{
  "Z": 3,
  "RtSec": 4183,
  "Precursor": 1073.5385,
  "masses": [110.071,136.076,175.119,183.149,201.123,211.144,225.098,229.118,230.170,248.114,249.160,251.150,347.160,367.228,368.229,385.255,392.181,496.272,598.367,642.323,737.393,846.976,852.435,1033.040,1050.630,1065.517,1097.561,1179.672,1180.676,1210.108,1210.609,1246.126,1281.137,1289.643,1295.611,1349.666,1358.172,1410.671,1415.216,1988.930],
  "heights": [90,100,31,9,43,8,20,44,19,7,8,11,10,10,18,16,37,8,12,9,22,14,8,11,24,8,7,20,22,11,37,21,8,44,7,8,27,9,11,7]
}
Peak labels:
- imm. Y, 136.076
- imm. H, 110.071
- b2, 229.118
- a2, 201.123
- b3, 392.181
- y1, 175.119
- y9, 1050.630
- y10 isotope, 1180.676
- y10, 1179.672
- int HS, 225.098
- y3-NH3, 368.229
- y3, 385.255
- y5, 598.367
- y20^2+, 1210.108
- int IH, 251.150
- int PL-CO, 183.149
- b5, 642.323
- int PL, 211.144
Proposed peptide: DIYIHSAPEENEELRQDEPLLENVPIR (probable)
Mods: none; Molecular formula: C140H220N38O49; Calculated mass: 3217.5891 Da; Mass error: +1.4 ppm; Share of listed intensity explained: 63%; Backbone bonds with an ion: 9 of 26; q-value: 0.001; Measured neutral mass: 3217.594 Da

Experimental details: This one is from Drosophila melanogaster. Proteins were cut into peptides with trypsin. Spectra were acquired by HCD fragmentation; the instrument was Orbitrap Fusion.